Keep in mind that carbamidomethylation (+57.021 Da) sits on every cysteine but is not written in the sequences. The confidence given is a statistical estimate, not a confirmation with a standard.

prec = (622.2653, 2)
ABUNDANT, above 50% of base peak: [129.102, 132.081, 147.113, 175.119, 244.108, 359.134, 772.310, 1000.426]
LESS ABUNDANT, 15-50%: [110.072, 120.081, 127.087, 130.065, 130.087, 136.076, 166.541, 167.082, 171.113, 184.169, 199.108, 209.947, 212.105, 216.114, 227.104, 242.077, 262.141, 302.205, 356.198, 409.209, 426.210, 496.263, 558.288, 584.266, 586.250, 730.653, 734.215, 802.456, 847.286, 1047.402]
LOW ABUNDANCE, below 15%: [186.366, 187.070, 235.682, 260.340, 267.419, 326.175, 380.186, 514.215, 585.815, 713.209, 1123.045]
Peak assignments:
110.072 imm(H)
175.119 y1
216.114 a2
244.108 b2
359.134 b3
586.250 y4
772.310 y6
1000.426 y8
Matches:
- GWDLGENHCR - 0.95
Modified residues: only the fixed ones | Elemental formula: C51H74N18O17S | Bonds covered: 5 of 9 | Protein match: Carbonic anhydrase (PTTT1_LOCUS47138, A0A8J9SF66) | Location: 65-74 | Taxon: Phaeodactylum tricornutum | Residues whose order the peaks leave open: G1-W2, G5-E6, N7-C9

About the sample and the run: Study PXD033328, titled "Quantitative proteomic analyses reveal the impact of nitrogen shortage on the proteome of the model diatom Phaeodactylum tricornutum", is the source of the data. The sample derives from Phaeodactylum tricornutum. The sample: strain: Pt1 CCMP2561; material: cells; time: 7 days. The digestion used trypsin. Note that the data were acquired on Q Exactive HF with HCD fragmentation.